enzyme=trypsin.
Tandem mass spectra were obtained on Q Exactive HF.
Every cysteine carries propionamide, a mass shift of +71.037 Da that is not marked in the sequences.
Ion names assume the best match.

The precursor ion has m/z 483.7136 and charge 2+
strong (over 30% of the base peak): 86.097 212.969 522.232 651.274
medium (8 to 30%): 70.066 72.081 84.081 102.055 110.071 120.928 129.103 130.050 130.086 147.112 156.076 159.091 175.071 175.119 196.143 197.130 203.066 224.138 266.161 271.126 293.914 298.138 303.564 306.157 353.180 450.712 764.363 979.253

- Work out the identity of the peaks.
  175.119 -> y1, 306.157 -> y2, 522.232 -> y4, 651.274 -> y5, 764.363 -> y6, 203.066 -> b2, 298.138 -> b3-18, 175.071 -> a2, 86.097 -> immonium L/I, 102.055 -> immonium E

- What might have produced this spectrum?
  DSLESEMR
P(correct): 0.99

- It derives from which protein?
  DnaJ heat shock protein family (Hsp40) member C13 (DNAJC13, A0AAA9SZH0), residues 845 to 852.

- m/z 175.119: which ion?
  What appears at m/z 175.119 is y1, namely the last residue (R), charge 1+.

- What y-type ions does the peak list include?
  y1, y2, y4, y5 and y6.